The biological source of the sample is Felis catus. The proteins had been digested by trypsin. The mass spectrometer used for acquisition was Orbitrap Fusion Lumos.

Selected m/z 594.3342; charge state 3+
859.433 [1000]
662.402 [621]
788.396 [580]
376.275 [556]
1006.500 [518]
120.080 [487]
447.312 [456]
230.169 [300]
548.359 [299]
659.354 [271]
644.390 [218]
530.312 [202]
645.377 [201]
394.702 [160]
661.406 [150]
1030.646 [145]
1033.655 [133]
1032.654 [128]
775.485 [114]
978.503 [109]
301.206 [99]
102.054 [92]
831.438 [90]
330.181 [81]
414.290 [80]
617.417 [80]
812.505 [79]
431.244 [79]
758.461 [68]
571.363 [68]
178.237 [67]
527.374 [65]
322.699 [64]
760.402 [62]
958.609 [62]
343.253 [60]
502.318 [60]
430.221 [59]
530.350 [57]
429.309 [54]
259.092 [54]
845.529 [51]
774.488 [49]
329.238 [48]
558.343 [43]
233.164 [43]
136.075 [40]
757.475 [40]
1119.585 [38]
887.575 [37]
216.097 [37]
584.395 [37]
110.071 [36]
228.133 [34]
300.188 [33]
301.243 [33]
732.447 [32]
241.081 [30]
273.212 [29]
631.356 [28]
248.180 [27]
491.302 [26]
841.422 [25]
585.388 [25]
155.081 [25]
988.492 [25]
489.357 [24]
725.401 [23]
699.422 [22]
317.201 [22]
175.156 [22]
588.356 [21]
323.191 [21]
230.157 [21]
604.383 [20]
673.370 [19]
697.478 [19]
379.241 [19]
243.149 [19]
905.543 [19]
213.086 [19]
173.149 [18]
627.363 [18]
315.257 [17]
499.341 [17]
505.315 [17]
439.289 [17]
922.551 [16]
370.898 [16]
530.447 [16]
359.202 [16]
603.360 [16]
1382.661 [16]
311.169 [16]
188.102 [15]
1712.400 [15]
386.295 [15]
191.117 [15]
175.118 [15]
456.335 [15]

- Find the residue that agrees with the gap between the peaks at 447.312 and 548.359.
  A gap of 101.047 fits threonine (T), residue mass 101.048.

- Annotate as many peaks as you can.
  * 102.054 = E immonium
* 120.080 = F immonium
* 188.102 = int(NT-CO)
* 216.097 = int(NT)
* 228.133 = int(IN)
* 230.169 = tag ion
* 241.081 = int(EE-H2O)
* 259.092 = int(EE)
* 317.201 = b(1)
* 322.699 = y(4)-H2O 2+
* 323.191 = y(4)-NH3 2+
* 376.275 = y(1)
* 379.241 = y(5)-H2O 2+
* 431.244 = b(2)
* 447.312 = y(2)
* 502.318 = a(3)
* 530.312 = b(3)
* 530.350 = y(3)-H2O
* 548.359 = y(3)
* 631.356 = a(4)
* 644.390 = y(4)-H2O
* 645.377 = y(4)-NH3
* 659.354 = b(4)
* 662.402 = y(4)
* 757.475 = y(5)-H2O
* 758.461 = y(5)-NH3
* 760.402 = a(5)
* 775.485 = y(5)
* 788.396 = b(5)
* 831.438 = a(6)
* 841.422 = b(6)-H2O
* 859.433 = b(6)
* 922.551 = y(6)
* 978.503 = a(7)
* 988.492 = b(7)-H2O
* 1006.500 = b(7)
* 1119.585 = b(8)

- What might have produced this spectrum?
  * [TMT6plex]-SNVEEAFINTAK[TMT6plex] (confidence 0.99)

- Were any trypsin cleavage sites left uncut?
  No, none.

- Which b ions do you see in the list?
  b1, b2, b3, b4, b5, b6, b7 and b8.

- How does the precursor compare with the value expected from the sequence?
  That is an error of +2.0 ppm, since the calculated m/z is 594.3330.